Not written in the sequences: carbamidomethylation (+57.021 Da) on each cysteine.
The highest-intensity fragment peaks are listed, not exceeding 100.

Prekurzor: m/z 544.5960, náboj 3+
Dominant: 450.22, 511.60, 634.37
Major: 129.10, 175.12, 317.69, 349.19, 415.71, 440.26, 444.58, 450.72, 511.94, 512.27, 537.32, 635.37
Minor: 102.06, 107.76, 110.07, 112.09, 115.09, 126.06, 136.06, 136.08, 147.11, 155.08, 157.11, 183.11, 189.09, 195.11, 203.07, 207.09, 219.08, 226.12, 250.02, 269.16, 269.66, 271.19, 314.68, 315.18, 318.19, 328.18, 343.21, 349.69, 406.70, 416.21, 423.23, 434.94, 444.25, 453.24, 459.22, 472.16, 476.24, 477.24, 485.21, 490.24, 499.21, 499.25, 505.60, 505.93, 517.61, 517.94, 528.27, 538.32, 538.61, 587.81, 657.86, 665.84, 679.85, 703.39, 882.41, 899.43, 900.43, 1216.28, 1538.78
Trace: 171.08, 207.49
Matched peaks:
| m/z | ion |
|---|---|
| 175.12 | y1 +R |
| 107.76 | b2++ +RG |
| 271.19 | b3 +G |
| 136.06 | b3++ |
| 315.18 | b6++ +PNM(ox) |
| 157.11 | y1-H2O |
| 453.24 | y8-H3PO4++ |
| 129.10 | a1 |
| 538.61 | parent-H2O+++ |
Peptide candidates:
* RGGPNM(ox)PES(ph)PLPKR, 0.50
Observed mass: 1630.766 Da

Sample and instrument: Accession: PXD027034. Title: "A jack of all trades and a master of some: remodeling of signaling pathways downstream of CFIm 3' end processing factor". The material is from Homo sapiens. Experimental condition: material: cultured cells (cell line). The data come from Q Exactive HF. Low-resolution MS/MS; allow 0.5 m/z on fragment masses.